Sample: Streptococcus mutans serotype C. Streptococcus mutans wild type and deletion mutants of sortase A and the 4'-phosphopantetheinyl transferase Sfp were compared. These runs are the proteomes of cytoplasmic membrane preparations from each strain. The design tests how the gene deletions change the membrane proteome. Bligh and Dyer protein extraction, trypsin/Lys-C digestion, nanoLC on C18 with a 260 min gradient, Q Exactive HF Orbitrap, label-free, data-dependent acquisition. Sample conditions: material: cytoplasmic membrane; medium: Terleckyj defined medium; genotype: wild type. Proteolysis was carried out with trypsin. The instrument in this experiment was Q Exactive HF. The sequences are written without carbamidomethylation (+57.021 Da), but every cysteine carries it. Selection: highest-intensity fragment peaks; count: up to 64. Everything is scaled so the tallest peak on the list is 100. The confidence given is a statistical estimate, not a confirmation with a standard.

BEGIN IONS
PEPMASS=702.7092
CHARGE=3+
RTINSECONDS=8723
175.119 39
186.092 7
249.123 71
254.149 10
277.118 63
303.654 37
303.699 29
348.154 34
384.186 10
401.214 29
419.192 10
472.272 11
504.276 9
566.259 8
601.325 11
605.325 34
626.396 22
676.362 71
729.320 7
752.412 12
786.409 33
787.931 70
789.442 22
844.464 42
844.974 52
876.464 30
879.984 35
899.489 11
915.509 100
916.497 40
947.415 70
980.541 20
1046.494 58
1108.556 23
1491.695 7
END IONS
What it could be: {"FEAAIAQIIEVLGQTVPER + a sodium ion in place of a proton (+21.982 Da) (site open)": "90%"}
Organism: Streptococcus mutans; Neutral mass: 2105.106 Da
Ions assigned:
ion	m/z
y1+	175.12
a2+	249.12
b2+	277.12
b3+	348.15
y3-NH3+	384.19
y3+	401.21
b4+	419.19
y5+	601.33
y13++	752.41
y7+	786.41
y14++	787.93
b8+	844.46
y16++	879.98
y8+	899.49
y17++	915.51
y9-H2O+	980.54
b10+	1108.56